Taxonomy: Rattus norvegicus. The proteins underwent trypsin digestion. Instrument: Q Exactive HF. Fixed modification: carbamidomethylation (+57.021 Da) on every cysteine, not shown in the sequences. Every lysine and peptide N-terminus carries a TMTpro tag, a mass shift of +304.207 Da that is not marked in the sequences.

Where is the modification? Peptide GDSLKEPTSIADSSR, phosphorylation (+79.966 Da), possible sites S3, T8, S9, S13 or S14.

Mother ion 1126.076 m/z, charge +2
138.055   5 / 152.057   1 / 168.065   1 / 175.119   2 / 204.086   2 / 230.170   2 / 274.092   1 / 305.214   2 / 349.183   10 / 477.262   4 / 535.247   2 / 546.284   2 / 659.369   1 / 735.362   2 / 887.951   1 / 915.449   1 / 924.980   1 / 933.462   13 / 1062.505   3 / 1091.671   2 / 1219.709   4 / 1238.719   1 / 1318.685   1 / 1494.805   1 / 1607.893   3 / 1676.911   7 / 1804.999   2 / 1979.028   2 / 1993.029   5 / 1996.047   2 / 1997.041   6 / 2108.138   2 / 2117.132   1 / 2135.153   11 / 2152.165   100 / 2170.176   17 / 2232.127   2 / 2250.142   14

The signal assigned to y9+ at 933.462, y10+ at 1062.505 and y12+ at 1607.893 is compatible with S3 and not with T8. Agreement with y9+ at 933.462, y10+ at 1062.505 and y12+ at 1607.893 is found for S3 but not for S9. S3 fits y3+ at 349.183, y9+ at 933.462 and y12+ at 1607.893; the alternative, S13, fails to. GDS[+79.9663]LKEPTSIADSSR, with S3 as the site.

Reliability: 99%
Ions assigned:
175.119	y1+
305.214	whole tag
349.183	y3+
477.262	b2+
535.247	y5+
546.284	b3-H3PO4+
659.369	b4-H3PO4+
735.362	y7+
887.951	y13++
915.449	y9-H2O+
933.462	y9+
1062.505	y10+
1091.671	b5-H3PO4+
1318.685	b6+
1494.805	y11+
1607.893	y12+
1676.911	y13-H3PO4+
1804.999	b12-H3PO4+